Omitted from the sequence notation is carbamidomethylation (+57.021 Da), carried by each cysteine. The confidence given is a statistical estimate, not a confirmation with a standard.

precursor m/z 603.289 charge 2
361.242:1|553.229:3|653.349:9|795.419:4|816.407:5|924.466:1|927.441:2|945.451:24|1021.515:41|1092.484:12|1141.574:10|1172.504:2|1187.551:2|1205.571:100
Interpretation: IM[+15.9949]EYYEK[+86.0368]K - fairly high
Chemical formula: C55H84N10O18S | Matched intensity: 72% | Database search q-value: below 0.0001 | Species: Mus musculus | Residues the ladder does not order: Y5-E6, K7-K8
Peak assignments:
precursor: 1205.57
y6: 945.45
y7: 1092.48
y4: 653.35
y5: 816.41
b4: 553.23
y6-18: 927.44
y2: 361.24

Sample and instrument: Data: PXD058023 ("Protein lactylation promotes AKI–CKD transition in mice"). Species: Mus musculus. Sample conditions: material: kidney. Proteolysis: trypsin. Measurements were performed with timsTOF Pro as the instrument. Peaks come from MaxQuant's processed lists, in which most multiply charged fragments are given as 1+.